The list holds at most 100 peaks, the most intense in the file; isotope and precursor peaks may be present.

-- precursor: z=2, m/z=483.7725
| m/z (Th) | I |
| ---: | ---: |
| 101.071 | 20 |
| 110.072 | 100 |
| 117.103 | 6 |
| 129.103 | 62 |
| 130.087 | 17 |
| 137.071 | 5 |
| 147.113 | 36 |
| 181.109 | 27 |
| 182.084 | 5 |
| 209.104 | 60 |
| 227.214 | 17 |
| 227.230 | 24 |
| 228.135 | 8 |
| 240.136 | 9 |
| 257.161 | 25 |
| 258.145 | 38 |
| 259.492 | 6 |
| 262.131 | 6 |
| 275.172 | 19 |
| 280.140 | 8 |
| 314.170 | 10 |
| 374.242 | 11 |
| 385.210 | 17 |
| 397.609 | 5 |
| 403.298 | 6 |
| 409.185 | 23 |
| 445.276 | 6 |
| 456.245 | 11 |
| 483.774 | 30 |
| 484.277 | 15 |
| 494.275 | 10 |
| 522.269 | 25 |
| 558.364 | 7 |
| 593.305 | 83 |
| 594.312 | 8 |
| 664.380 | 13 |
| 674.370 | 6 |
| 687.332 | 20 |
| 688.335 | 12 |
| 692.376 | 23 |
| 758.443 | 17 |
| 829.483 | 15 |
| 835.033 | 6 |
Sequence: HAAELAVQK
Certainty: 0.99
Theoretical neutral mass: 965.5294 Da
Precursor error: +1.1 ppm
Bonds covered: 8 of 8
Explained peaks: 147.11 y1, 275.17 y2, 374.24 y3, 445.28 y4, 558.36 y5, 758.44 y7, 829.48 y8, 209.10 b2, 280.14 b3, 409.19 b4, 522.27 b5, 593.31 b6, 692.38 b7, 129.10 y1-18, 130.09 y1-17, 257.16 y2-18, 258.15 y2-17, 262.13 b3-18, 674.37 b7-18, 181.11 a2, 494.28 a5, 664.38 a7, 483.77 p^2, 228.14 VQ internal, 314.17 AEL internal, 385.21 AAEL internal, 101.07 immonium Q, 110.07 immonium H, 484.28 p^2 13C, 594.31 b6 13C

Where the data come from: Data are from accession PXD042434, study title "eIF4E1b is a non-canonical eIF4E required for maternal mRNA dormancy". Organism: Danio rerio. Cleaved with trypsin. Method used for fragmentation: HCD.